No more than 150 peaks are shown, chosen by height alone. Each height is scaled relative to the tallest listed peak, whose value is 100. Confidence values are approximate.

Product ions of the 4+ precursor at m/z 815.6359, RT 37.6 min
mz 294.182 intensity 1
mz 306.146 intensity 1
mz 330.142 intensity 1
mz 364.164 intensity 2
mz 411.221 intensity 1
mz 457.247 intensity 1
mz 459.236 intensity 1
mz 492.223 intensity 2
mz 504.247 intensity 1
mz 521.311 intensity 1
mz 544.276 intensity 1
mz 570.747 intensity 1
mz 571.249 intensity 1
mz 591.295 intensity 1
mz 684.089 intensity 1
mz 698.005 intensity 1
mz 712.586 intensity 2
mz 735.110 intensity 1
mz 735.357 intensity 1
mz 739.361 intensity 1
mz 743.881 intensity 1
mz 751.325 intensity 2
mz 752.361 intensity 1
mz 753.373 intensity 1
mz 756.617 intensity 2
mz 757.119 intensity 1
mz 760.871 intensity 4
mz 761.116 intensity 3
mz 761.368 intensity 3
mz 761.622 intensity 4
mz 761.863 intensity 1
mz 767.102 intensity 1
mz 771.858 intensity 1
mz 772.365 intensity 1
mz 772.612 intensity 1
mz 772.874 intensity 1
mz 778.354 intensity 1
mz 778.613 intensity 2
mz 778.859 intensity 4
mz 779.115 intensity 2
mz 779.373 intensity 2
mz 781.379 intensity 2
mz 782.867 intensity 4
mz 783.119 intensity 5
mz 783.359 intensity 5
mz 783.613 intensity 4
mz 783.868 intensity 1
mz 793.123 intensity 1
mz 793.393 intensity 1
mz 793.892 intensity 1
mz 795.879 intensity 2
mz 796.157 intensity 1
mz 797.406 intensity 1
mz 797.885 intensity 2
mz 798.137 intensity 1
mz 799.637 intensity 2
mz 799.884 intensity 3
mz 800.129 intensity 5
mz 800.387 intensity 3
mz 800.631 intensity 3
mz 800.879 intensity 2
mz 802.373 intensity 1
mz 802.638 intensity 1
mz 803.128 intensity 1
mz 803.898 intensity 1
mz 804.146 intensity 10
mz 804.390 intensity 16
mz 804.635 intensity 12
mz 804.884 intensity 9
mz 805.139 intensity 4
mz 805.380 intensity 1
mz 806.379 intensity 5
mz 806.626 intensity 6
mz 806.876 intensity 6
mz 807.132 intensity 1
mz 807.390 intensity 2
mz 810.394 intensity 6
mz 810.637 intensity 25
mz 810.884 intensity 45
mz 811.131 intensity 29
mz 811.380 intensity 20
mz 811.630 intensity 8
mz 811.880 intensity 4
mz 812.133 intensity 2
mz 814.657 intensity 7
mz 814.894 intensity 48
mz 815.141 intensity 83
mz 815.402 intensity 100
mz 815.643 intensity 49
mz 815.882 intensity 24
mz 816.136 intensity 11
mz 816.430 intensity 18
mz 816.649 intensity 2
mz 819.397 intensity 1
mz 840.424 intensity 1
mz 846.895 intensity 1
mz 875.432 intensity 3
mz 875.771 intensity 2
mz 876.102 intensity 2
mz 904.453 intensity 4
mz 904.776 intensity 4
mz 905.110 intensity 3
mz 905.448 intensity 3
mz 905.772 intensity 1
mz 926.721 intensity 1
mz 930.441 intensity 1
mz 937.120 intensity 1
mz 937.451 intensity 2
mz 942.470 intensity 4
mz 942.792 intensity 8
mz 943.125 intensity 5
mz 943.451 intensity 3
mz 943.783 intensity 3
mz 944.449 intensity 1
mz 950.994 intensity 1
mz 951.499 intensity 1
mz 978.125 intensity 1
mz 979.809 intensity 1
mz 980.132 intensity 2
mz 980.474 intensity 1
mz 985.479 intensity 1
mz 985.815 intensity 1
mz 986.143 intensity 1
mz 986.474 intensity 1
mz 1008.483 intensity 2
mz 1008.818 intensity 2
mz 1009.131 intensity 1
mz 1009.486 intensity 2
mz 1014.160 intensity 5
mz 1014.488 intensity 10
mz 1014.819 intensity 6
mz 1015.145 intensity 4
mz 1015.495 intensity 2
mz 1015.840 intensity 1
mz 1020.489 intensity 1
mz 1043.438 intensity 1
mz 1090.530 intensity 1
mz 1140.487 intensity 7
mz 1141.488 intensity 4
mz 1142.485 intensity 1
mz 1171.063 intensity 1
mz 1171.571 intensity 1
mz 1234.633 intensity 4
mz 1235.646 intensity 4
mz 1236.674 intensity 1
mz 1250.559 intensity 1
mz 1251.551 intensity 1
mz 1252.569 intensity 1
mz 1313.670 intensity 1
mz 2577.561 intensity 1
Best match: AFSQN(deam)SGLINHQRIHTGEKPYEC(cam)VQC(cam)GK 60%; AFSQ(deam)NSGLINHQRIHTGEKPYEC(cam)VQC(cam)GK 25%
Positional isomers that this scan does not fully resolve.
From protein: Zinc finger protein 24 (ZNF24, P17028); Protein positions: 315-342; Taxon: Homo sapiens; Measured neutral mass: 3258.514 Da
Peak identities, assuming the first: 364.164 y3+; 492.223 y4+; 591.295 y5+; 751.325 y6+; 1043.438 y8+; 1140.487 y9+; 570.747 y9++; 778.354 y13++; 846.895 y14++; 1171.063 y19++; 875.432 y22+++; 904.453 y23+++; 942.792 y24+++; 985.479 y25+++; 739.361 y25++++; 761.116 y26++++; 797.885 y27++++; 306.146 b3+; 806.379 b8+; 1250.559 y10-H2O+; 1251.551 y10-NH3+; 811.131 precursor-H2O++++; 815.643 precursor++++; 571.249 y9++ 13C; 761.368 y26++++ 13C; 761.622 y26++++ 13C2; 798.137 y27++++ 13C; 811.380 precursor-H2O++++ 13C; 811.630 precursor-H2O++++ 13C2; 811.880 precursor-H2O++++ 13C3; 875.771 y22+++ 13C; 876.102 y22+++ 13C2; 943.125 y24+++ 13C; 943.451 y24+++ 13C2; 943.783 y24+++ 13C3; 985.815 y25+++ 13C; 986.143 y25+++ 13C2; 986.474 y25+++ 13C3; 1141.488 y9+ 13C; 1142.485 y9+ 13C2; 1171.571 y19++ 13C

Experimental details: Organism: Homo sapiens. The digest was prepared with trypsin. Fragmentation | HCD.